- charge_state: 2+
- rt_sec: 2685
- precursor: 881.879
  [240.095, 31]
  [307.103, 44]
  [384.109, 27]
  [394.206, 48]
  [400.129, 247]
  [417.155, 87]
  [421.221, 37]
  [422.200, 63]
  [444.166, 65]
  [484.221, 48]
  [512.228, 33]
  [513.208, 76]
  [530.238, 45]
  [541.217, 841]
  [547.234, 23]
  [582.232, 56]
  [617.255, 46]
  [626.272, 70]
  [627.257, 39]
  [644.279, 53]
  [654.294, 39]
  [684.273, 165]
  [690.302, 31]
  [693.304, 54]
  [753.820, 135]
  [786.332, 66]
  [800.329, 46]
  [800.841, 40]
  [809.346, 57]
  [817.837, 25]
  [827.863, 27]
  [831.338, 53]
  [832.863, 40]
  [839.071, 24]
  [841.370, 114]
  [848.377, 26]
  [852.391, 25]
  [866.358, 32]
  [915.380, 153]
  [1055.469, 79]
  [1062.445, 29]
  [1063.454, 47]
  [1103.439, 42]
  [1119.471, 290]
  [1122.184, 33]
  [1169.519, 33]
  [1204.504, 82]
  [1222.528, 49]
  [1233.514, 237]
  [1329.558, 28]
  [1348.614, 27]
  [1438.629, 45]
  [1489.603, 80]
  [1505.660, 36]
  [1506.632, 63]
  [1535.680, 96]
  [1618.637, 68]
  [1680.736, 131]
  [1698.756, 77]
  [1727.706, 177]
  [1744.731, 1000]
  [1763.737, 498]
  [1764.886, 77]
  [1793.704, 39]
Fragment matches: 240.095 b2-NH3+, 307.103 y2+, 400.129 b3-NH3+, 417.155 b3+, 444.166 y3+, 512.228 b4-H2O+, 513.208 b4-NH3+, 530.238 b4+, 541.217 y4+, 617.255 y10++, 626.272 b5-H2O+, 627.257 b5-NH3+, 644.279 b5+, 654.294 y5+, 684.273 b6-NH3+, 753.820 y12++, 800.329 b13-NH3++, 809.346 y13-NH3++, 817.837 y13++, 831.338 b7-NH3+, 848.377 b7+, 915.380 y7+, 1055.469 y9-CH4SO+, 1062.445 y8+, 1119.471 y9+, 1169.519 y10-CH4SO+, 1204.504 b10-H2O+, 1222.528 b10+, 1233.514 y10+, 1329.558 y11-NH3+, 1438.629 b12-H2O+, 1489.603 y12-NH3+, 1506.632 y12+
Sequence: QQC[+57.0215]INGFM[+15.9949]NLPHC[+57.0215]Q (confidence 99%)
Modifications: carbamidomethylation on C3, oxidation on M8 and carbamidomethylation on C13
Molecular formula: C72H111N23O23S3
Measured neutral mass: 1761.743 Da
Order not fixed by the main ion series: M8-N9, C13-Q14

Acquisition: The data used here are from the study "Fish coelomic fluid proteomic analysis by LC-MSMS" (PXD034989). The digest was prepared with trypsin. Instrument: timsTOF Pro.